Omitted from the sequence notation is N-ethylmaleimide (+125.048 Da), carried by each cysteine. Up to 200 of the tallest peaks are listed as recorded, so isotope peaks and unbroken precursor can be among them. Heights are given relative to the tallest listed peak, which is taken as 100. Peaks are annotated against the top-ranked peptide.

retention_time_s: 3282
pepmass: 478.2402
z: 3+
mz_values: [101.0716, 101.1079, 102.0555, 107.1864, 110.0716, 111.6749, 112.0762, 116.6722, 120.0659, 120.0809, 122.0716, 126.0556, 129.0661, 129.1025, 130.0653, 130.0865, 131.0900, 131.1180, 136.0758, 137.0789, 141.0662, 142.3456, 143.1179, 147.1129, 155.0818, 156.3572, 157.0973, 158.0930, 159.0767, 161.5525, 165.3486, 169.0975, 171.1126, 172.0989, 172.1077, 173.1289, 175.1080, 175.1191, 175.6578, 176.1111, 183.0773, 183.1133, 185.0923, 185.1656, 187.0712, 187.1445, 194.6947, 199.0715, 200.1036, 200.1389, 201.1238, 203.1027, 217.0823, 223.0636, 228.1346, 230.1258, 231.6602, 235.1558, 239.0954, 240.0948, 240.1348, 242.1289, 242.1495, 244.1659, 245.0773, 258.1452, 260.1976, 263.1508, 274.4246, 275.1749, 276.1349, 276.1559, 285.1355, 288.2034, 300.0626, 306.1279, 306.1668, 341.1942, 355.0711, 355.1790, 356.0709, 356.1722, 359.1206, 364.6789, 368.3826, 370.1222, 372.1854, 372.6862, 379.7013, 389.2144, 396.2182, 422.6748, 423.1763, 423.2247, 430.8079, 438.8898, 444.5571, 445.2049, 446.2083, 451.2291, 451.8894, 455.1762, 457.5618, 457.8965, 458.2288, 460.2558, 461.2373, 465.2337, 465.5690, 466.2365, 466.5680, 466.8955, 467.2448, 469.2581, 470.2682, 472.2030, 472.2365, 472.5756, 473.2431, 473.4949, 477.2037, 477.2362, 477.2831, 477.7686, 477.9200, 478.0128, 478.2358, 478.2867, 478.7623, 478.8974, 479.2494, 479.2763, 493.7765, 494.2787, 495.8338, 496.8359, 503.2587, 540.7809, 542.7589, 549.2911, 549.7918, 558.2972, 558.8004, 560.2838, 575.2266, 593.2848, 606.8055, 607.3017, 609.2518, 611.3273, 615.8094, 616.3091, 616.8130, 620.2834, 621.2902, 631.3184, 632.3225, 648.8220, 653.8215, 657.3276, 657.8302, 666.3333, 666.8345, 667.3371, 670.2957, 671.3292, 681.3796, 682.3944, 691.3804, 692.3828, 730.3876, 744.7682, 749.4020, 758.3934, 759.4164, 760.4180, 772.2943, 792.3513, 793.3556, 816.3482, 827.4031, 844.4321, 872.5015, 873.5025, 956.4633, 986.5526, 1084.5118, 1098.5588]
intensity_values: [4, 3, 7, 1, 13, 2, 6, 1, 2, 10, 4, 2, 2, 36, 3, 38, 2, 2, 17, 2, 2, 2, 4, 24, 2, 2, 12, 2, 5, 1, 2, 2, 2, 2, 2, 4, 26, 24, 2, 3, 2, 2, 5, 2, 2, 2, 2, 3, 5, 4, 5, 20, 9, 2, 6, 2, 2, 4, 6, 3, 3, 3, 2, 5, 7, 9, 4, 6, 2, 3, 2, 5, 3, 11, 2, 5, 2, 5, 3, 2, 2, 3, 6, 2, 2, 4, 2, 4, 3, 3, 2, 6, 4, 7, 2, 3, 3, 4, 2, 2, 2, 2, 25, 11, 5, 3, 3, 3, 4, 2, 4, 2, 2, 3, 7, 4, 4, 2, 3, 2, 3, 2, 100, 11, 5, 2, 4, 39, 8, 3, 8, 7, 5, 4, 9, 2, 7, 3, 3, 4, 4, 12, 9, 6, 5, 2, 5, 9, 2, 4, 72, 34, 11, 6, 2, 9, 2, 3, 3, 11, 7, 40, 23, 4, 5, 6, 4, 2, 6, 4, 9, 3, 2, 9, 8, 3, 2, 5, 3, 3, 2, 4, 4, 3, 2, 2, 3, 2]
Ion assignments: y1 at 147.11 | y2 at 276.16 | y3 at 423.22 | y4 at 560.28 | y5 at 631.32 | y6 at 759.42 | y7 at 872.50 | y8 at 986.55 | y8^2 at 493.78 | y9^2 at 558.30 | y10^2 at 615.81 | y11^2 at 666.33 | y11^3 at 444.56 | b2 at 203.10 | y1-H2O at 129.10 | y1-NH3 at 130.09 | y2-H2O at 258.15 | y9-NH3 at 1098.56 | y9-H2O^2 at 549.29 | y10-H2O^2 at 606.81 | y10-NH3^2 at 607.30 | y11-H2O^2 at 657.33 | b2-H2O at 185.09 | a2 at 175.11 | prec-H2O^3 at 472.24 | int TD-H2O at 199.07 | int KA at 200.14 | int TD at 217.08 | int NL at 228.13 | int DE at 245.08 | int HF at 285.14 | int AHF at 356.17 | int DEN at 359.12 | int DENL at 472.20 | K immonium at 101.11 | E immonium at 102.06 | H immonium at 110.07 | F immonium at 120.08 | y1-NH3+i at 131.09 | a2+i at 176.11 | prec-H2O^3+i at 472.58 | y8^2+i at 494.28 | y9-H2O^2+i at 549.79 | y9^2+i at 558.80 | y10^2+i at 616.31 | y10^2+2i at 616.81 | y5+i at 632.32 | y11-H2O^2+i at 657.83 | y11^2+i at 666.83 | y11^2+2i at 667.34 | y6+i at 760.42 | y7+i at 873.50
Leading candidate: TTDENLKAHFEK, 99%
Modifications: none
Error: -0.4 ppm
Observed mass: 1431.699 Da

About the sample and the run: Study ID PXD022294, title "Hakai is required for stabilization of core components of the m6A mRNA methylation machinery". The sample derives from Drosophila melanogaster. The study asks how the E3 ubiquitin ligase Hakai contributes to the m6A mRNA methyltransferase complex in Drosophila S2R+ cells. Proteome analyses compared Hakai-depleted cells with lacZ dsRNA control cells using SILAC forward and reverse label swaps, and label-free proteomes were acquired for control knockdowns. Recorded for this sample: strain: S2R+; material: cells; genotype: control knockdown (lacZ dsRNA). Peptides were produced with trypsin as the protease. Acquisition: HCD on Q Exactive Plus.